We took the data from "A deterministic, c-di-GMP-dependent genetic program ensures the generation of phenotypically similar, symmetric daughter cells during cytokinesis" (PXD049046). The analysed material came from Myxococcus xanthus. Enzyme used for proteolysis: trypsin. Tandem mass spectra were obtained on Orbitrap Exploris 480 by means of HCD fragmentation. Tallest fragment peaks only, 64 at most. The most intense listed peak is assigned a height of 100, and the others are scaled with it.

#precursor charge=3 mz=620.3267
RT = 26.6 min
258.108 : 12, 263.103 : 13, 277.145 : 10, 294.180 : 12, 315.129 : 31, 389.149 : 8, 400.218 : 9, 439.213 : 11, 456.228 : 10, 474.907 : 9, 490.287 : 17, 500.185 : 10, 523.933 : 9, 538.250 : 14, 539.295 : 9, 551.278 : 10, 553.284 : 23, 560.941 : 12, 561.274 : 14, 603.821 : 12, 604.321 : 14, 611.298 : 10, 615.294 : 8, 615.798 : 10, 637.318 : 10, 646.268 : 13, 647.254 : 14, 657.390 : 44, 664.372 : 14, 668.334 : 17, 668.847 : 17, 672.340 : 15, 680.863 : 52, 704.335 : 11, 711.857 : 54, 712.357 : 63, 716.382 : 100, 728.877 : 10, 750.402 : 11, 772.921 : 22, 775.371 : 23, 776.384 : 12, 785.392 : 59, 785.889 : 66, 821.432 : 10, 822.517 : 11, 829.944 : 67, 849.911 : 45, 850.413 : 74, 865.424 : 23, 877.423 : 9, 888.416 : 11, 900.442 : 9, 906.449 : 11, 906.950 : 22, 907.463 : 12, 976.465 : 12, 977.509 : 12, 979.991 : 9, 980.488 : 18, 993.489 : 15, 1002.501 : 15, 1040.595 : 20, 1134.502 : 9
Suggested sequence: AENIAGLRFDDPLQTAK
Est. probability: 90%
Theoretical neutral mass: 1857.9585 Da; Error: -0.1 ppm; Explained intensity: 24%; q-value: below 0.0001; Precursor neutral mass: 1857.958 Da
Peak labels: y13++ 716.382 | y15++ 829.944 | y12++ 680.863 | y6+ 657.390 | b3+ 315.129 | y14++ 772.921 | y15-NH3++ 821.432